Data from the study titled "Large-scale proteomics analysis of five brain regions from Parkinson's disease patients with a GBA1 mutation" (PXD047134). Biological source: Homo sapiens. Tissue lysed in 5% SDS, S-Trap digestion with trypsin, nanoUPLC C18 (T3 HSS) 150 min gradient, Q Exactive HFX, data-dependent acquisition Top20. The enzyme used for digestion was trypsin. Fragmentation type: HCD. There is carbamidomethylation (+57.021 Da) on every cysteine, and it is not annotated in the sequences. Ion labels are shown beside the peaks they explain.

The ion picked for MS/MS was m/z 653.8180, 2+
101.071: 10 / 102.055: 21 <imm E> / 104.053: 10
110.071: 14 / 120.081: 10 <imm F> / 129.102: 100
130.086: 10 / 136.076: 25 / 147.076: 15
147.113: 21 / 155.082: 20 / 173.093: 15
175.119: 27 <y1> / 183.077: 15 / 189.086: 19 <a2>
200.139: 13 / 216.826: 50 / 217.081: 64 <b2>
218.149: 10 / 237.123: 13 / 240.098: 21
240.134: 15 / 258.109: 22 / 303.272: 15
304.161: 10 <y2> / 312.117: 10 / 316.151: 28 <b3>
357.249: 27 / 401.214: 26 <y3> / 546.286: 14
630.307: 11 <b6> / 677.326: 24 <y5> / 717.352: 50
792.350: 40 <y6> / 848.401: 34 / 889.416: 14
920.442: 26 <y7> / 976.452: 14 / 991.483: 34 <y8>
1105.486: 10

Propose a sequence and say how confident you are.
SEVAKDFEPER - confident, 99%

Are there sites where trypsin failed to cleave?
1, on the C-terminal side of K5.